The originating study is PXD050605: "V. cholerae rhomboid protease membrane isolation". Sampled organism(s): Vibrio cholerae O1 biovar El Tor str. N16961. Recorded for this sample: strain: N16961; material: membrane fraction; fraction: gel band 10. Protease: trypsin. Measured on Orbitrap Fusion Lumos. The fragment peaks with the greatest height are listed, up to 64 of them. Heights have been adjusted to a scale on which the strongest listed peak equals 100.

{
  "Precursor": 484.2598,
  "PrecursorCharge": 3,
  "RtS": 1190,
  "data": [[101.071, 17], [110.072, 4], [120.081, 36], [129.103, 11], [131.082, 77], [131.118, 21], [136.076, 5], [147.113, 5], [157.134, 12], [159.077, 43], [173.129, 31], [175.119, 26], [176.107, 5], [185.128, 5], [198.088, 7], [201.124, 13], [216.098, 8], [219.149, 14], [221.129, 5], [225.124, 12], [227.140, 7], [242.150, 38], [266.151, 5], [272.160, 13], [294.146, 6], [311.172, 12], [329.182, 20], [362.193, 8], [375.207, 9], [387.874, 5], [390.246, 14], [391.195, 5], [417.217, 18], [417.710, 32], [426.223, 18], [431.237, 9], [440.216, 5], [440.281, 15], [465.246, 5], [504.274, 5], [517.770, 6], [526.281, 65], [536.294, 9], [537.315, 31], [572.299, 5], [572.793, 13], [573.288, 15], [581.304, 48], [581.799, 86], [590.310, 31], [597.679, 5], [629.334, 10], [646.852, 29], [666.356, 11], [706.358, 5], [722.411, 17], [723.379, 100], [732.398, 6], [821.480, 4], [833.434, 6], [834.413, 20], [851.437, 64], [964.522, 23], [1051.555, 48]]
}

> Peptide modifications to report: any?
The answer is no.

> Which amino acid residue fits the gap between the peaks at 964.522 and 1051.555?
For a gap of 87.033, the match is serine (S), with residue mass 87.032.

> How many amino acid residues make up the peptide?
Peptide length = 13 residues.

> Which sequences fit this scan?
SALQSLQGEFSKR - 0.99

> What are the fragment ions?
101.071,Q immonium
120.081,F immonium
131.082,a2+
157.134,internal AL-CO
159.077,b2+
173.129,internal SL-CO
175.119,y1+
185.128,internal AL
198.088,internal QS-H2O
201.124,internal SL
216.098,internal QS
242.150,internal LQ
272.160,b3+
311.172,internal LQS-H2O
329.182,internal LQS
362.193,y6++
390.246,y3+
417.217,y7-H2O++
417.710,y7-NH3++
426.223,y7++
517.770,y9-NH3++
526.281,y9++
537.315,y4+
581.304,y10-H2O++
581.799,y10-NH3++
590.310,y10++
646.852,y11++
666.356,y5+
706.358,y6-NH3+
723.379,y6+
833.434,y7-H2O+
834.413,y7-NH3+
851.437,y7+
964.522,y8+
1051.555,y9+